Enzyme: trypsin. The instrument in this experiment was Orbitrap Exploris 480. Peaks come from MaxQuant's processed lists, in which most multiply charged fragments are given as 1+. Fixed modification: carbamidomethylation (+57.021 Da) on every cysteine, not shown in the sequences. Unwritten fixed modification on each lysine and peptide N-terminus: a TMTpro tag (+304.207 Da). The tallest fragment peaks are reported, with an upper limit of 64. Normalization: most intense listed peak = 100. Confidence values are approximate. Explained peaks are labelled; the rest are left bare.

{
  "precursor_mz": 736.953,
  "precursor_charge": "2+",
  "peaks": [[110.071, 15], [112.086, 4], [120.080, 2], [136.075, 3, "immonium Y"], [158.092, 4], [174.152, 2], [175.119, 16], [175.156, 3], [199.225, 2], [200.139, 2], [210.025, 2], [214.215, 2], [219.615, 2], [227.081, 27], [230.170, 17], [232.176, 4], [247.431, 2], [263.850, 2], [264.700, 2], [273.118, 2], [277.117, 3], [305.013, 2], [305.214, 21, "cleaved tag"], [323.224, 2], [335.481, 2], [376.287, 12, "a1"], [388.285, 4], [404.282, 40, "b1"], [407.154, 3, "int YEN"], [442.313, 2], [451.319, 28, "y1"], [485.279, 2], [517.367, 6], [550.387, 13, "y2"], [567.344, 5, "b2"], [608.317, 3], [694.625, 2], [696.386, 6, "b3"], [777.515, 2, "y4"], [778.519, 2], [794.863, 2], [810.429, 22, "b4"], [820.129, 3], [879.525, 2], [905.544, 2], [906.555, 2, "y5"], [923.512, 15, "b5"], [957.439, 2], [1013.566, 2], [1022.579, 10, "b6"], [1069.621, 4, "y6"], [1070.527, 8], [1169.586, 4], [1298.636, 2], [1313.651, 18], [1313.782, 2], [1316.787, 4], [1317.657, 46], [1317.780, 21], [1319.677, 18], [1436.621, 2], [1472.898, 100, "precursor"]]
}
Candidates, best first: {"VYENIVK": "98%"}
Molecular formula: C56[13C]14H115N11[15N]4O18; Matched intensity: 50%; Cleavages seen: 6 of 6; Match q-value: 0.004